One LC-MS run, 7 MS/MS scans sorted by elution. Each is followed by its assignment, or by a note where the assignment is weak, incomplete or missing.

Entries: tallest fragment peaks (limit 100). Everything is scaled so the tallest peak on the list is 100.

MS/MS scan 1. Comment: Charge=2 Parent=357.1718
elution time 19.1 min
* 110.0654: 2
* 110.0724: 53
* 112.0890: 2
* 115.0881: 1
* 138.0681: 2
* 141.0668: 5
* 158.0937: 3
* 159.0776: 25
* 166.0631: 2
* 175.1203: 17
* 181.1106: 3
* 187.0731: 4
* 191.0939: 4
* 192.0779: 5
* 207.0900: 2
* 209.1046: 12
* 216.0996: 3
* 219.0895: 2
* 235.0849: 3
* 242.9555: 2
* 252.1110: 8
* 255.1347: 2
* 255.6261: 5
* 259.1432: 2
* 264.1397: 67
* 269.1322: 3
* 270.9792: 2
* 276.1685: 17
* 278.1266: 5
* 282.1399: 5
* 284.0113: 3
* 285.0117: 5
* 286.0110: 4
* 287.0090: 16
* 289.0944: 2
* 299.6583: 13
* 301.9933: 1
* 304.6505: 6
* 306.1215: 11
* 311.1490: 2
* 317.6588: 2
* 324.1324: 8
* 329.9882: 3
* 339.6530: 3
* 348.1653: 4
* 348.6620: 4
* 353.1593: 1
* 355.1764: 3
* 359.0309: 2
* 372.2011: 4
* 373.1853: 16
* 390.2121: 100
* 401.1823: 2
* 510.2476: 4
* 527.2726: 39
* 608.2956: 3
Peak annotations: 110.0724 immonium H, 112.0890 immonium R-NH3, 158.0937 y1-NH3, 159.0776 a2, 175.1203 y1, 181.1106 internal AH-CO, 187.0731 b2, 209.1046 internal AH, 216.0996 internal NT, 252.1110 internal HN, 255.1347 y4-H2O++, 255.6261 y4-NH3++, 259.1432 y2-NH3, 264.1397 y4++, 276.1685 y2, 299.6583 y5++, 306.1215 b3-H2O, 324.1324 b3, 348.1653 p-H2O++, 348.6620 p-NH3++, 353.1593 internal HNT, 372.2011 y3-H2O, 373.1853 y3-NH3, 390.2121 y3, 510.2476 y4-NH3, 527.2726 y4
Peptide call: DAHNTR
Certainty: 99%
Mods: none; Formula: C27H44N12O11; Intensity explained: 81%; Species: Homo sapiens

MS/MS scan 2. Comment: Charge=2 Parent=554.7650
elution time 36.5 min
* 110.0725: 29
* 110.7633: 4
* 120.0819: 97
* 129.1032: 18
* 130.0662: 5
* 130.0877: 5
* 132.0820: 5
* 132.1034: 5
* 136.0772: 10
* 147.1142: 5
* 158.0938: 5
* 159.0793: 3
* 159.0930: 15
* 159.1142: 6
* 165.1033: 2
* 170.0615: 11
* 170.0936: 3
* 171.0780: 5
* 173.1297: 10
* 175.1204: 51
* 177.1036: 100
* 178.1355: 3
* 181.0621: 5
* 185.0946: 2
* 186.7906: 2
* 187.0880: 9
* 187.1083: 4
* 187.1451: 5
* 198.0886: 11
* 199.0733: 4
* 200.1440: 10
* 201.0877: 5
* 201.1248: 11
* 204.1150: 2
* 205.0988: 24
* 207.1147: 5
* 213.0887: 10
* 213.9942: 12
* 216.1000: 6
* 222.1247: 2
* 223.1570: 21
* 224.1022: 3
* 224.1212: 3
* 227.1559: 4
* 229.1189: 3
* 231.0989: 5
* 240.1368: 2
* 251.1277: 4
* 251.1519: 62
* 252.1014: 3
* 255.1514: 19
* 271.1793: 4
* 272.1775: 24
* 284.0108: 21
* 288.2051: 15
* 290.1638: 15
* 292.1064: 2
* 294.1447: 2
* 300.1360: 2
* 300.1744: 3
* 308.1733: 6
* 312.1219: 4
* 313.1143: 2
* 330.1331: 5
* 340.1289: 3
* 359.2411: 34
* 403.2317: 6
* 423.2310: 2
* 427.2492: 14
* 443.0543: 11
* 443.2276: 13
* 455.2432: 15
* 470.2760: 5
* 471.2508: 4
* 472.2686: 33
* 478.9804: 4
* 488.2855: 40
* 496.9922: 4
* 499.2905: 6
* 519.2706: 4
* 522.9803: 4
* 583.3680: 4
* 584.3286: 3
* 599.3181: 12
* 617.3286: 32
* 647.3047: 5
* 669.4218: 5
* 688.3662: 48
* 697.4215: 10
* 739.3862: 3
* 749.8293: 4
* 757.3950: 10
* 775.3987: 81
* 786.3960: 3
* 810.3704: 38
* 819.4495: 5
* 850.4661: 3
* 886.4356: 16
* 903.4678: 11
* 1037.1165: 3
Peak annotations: 120.0819 immonium F, 158.0938 y1-NH3, 175.1204 y1, 177.1036 a2, 187.0880 b2-H2O, 198.0886 internal QS-H2O, 201.0877 internal AE, 205.0988 b2, 216.1000 internal QS, 271.1793 y2-NH3, 288.2051 y2, 312.1219 internal AEE-H2O, 330.1331 internal AEE, 359.2411 y3, 443.2276 y8-H2O++, 470.2760 y4-H2O, 488.2855 y4, 599.3181 y5-H2O, 617.3286 y5, 688.3662 y6, 757.3950 y7-H2O, 775.3987 y7, 886.4356 y8-NH3, 903.4678 y8
Peptide call: GFQSAEEALR via the M+1 peak
Certainty: 70%
Alternatives: GFQ[+0.9840]SAEEALR, 20%
The extra dalton could be deamidation or an isotope peak.
Species: Homo sapiens

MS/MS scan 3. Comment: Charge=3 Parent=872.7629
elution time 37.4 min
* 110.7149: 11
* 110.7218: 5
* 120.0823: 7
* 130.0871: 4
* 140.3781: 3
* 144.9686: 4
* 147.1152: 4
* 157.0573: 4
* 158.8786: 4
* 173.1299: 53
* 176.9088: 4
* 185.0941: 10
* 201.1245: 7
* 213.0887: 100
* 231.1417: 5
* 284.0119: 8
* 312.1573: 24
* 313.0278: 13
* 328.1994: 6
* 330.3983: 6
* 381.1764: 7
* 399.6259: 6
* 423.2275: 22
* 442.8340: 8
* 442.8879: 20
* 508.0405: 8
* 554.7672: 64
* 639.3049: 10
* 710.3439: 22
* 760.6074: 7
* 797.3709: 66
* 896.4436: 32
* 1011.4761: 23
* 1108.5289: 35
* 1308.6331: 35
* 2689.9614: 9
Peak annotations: 120.0823 immonium F, 130.0871 y1-NH3, 147.1152 y1, 173.1299 internal SL-CO, 185.0941 internal PD-CO, 201.1245 internal SL, 213.0887 internal PD, 312.1573 internal PDV, 423.2275 y3, 554.7672 y10++, 639.3049 y5, 710.3439 y6, 797.3709 y7, 896.4436 y8, 1011.4761 y9, 1108.5289 y10, 1308.6331 y12
Peptide call: SNGNRTIVLHDTSLPDVSATDFEK
Certainty: 90%
Mods: none; Formula: C111H178N32O41; Intensity explained: 79%; Species: Homo sapiens

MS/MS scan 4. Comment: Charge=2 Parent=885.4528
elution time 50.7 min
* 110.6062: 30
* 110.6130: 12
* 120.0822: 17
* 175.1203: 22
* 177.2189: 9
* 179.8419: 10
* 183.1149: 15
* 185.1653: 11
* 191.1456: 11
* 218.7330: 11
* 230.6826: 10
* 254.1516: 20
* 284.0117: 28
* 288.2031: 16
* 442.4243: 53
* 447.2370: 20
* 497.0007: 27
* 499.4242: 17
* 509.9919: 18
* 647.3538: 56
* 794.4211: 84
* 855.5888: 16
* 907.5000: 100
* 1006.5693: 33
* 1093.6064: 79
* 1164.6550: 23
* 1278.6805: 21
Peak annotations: 120.0822 immonium F, 175.1203 y1, 447.2370 y4, 647.3538 y6, 794.4211 y7, 907.5000 y8, 1006.5693 y9, 1093.6064 y10, 1164.6550 y11, 1278.6805 y12
Peptide call: AGDTFNASVIFSLSQGR
Certainty: 99%
Mods: none; Formula: C77H120N22O26; Intensity explained: 59%; Species: Homo sapiens

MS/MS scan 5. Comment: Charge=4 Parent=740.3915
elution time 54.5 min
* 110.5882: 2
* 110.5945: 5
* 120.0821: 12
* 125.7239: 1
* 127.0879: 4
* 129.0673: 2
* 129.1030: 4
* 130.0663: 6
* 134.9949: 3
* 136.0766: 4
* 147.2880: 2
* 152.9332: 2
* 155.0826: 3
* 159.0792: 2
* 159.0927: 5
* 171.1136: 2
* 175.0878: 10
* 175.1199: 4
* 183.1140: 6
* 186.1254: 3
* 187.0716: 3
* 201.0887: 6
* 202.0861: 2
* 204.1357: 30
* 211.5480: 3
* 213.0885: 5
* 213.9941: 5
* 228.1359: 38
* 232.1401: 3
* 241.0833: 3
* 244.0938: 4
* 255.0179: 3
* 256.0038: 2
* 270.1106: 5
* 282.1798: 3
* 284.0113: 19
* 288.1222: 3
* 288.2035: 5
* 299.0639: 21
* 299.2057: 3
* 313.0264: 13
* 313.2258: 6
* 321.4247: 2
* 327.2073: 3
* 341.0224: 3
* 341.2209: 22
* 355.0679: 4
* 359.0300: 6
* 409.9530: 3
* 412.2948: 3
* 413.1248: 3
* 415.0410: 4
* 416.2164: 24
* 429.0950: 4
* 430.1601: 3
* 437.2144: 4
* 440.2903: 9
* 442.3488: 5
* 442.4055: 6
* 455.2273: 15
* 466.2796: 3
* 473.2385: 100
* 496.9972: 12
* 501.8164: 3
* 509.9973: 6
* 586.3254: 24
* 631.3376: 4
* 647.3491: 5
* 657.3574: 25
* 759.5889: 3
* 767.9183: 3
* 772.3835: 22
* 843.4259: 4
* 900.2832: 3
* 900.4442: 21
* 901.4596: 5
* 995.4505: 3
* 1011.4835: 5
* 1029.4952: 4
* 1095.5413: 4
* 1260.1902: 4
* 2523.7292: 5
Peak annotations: 127.0879 internal GP-CO, 129.0673 internal GA, 129.1030 y1-H2O, 136.0766 immonium Y, 155.0826 internal GP, 159.0792 internal EG-CO, 159.0927 immonium W, 171.1136 internal AV, 186.1254 y2-H2O, 187.0716 internal EG, 201.0887 internal AE, 204.1357 y2, 213.0885 internal PD, 228.1359 internal GAV, 244.0938 internal GAD, 270.1106 internal GPD, 341.2209 internal GAVL, 416.2164 y4, 455.2273 y5-H2O, 473.2385 y5, 586.3254 y6, 657.3574 y7, 772.3835 y8, 843.4259 y9, 900.4442 y10, 1011.4835 y11-H2O, 1029.4952 y11
Peptide call: LYGRVRKGAVLVC[+57.0215]AWAEEGADALGPDGK
Certainty: 90%
Mods: carbamidomethylation on C13; Formula: C130H208N38O39S; Intensity explained: 59%; Species: Homo sapiens

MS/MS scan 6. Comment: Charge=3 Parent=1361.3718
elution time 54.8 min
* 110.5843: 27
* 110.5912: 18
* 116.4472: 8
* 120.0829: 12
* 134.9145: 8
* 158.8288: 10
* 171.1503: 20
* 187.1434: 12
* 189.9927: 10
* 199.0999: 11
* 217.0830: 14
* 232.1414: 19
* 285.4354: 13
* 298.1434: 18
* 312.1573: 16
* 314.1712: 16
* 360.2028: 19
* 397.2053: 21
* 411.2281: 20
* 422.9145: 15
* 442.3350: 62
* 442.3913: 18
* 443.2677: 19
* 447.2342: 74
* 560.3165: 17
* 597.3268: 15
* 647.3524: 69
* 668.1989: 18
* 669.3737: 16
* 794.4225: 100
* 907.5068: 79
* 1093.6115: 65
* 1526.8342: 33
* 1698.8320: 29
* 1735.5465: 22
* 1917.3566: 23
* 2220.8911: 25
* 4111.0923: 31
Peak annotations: 120.0829 immonium F, 217.0830 internal DT, 232.1414 y2, 314.1712 internal VVD, 360.2028 y3, 447.2342 y4, 560.3165 y5, 647.3524 y6, 794.4225 y7, 907.5068 y8, 1093.6115 y10, 1698.8320 y16
Peptide call: [+43.0058]-GPDGKLLHSDAFPPPRVVDTLGAGDTFNASVIFSLSQGR
Certainty: 60%

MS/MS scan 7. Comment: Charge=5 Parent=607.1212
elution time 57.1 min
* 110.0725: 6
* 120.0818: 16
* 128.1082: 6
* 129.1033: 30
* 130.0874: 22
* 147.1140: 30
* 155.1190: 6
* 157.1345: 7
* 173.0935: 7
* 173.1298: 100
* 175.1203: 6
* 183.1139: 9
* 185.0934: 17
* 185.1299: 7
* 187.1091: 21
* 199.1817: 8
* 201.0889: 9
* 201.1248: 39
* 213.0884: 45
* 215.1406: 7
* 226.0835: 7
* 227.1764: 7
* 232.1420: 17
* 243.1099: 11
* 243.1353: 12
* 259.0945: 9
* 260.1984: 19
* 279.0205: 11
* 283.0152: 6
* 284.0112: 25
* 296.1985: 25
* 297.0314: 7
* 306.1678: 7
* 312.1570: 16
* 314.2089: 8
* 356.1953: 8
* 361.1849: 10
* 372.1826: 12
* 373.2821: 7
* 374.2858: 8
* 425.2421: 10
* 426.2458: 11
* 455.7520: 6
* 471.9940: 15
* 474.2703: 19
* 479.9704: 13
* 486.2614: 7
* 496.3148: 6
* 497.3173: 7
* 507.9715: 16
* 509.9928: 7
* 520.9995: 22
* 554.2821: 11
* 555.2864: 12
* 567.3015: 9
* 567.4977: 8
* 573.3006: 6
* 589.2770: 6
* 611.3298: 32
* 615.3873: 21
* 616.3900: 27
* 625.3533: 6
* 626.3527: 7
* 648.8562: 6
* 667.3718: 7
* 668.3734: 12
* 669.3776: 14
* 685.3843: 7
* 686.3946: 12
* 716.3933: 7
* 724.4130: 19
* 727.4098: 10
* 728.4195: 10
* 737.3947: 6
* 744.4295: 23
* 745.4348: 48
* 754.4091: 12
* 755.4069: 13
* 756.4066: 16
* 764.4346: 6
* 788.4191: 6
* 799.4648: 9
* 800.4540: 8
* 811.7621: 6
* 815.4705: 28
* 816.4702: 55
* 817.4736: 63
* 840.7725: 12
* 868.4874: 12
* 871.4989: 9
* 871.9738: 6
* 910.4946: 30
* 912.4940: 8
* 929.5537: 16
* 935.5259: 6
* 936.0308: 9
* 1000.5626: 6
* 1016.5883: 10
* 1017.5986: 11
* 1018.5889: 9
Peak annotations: 110.0725 immonium H, 120.0818 immonium F, 173.1298 a2, 175.1203 y1, 183.1139 b2-H2O, 201.1248 b2, 232.1420 y2, 306.1678 y5++, 312.1570 internal PDV, 361.1849 y3, 425.2421 internal LPDV, 455.7520 y7++, 474.2703 y4, 611.3298 y5, 648.8562 y10-NH3++, 724.4130 y6, 764.4346 y12++, 811.7621 y20+++, 840.7725 y21+++, 910.4946 y7, 935.5259 y15++, 936.0308 y15++ 13C
Peptide call: SLPDVSATDFEKVDLTQFKWIHIEGR
Certainty: 99%
Mods: none; Formula: C138H211N35O42; Intensity explained: 26%; Species: Homo sapiens

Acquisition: Sampled organism(s): Homo sapiens. Fragmentation used: HCD.